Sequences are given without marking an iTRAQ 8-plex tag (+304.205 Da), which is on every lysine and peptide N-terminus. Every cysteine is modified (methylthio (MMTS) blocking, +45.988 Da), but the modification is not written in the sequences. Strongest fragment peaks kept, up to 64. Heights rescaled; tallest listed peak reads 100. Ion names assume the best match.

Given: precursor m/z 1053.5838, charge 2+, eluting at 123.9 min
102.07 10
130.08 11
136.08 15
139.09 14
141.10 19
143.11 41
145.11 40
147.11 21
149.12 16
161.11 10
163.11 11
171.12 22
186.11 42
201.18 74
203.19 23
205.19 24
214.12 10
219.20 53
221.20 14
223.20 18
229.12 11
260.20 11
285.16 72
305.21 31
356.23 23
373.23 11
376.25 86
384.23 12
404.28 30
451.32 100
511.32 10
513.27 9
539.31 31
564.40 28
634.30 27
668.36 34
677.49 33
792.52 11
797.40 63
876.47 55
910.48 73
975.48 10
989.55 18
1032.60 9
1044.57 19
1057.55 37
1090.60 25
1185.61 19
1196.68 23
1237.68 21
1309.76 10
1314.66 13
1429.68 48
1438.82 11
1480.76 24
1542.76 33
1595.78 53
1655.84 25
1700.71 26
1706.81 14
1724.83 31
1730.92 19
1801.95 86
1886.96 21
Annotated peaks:
immonium Y: 136.08
intact tag: 305.21
b1: 376.25
y1: 451.32
a2: 511.32
b2: 539.31
y2: 564.40
b3: 668.36
y3: 677.49
y4: 792.52
b4: 797.40
b5: 910.48
parent-H2O²⁺: 1044.57
b6: 1057.55
b7: 1185.61
y7: 1196.68
y8: 1309.76
b8: 1314.66
b9: 1429.68
y9: 1438.82
b10: 1542.76
b11: 1655.84
y11: 1730.92
Candidates, best first:
* AYEELFQEDLIK	confident, 99%
Calculated monoisotopic mass: 2105.1506 Da
Precursor mass error: +1.2 ppm
Matched intensity: 42%
Neutral mass: 2105.153 Da
Residues whose order the peaks leave open: none

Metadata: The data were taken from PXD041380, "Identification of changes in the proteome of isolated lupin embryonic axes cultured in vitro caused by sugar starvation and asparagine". Species listed for the study: Lupinus albus and Lupinus mutabilis. The sample: material: embryonic axes; time: 96 h in vitro culture; medium: Heller medium. Cleaved with trypsin. Data acquired on Q Exactive.